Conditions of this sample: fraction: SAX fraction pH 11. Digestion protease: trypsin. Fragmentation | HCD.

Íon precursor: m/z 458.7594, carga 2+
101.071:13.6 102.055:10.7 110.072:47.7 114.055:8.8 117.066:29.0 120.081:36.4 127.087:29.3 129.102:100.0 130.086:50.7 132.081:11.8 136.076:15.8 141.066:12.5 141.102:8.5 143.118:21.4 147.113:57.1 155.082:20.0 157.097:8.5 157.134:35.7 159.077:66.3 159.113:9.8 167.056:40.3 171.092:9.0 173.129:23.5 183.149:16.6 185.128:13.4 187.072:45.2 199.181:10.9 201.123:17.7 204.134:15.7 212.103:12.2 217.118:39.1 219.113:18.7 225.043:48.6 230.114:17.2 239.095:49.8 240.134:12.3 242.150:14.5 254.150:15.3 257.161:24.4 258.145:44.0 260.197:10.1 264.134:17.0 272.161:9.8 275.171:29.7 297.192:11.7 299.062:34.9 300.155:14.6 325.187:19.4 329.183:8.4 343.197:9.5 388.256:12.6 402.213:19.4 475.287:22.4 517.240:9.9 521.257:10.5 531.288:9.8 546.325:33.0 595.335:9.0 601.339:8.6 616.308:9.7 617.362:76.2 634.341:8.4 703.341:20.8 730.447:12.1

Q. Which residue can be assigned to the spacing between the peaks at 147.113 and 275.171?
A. The residue mass of glutamine (Q) is 128.059, which matches the gap of 128.058.

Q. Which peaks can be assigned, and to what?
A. y(1) 147.113, y(2) 275.171, y(3) 388.256, y(4) 475.287, y(5) 546.325, y(6) 617.362, y(7) 730.447, b(2) 187.072, b(3) 300.155, y(1)-H2O 129.102, y(1)-NH3 130.086, y(2)-H2O 257.161, y(2)-NH3 258.145, a(2) 159.077, a(3) 272.161, AAS-H2O internal 212.103, AAS internal 230.114, SIQ internal 329.183, IAAS internal 343.197, immonium Q 101.071

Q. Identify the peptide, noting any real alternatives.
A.
* DAIAASIQK (0.99)

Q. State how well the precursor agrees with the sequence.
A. From the calculated m/z, 458.7585, an error of +1.9 ppm follows.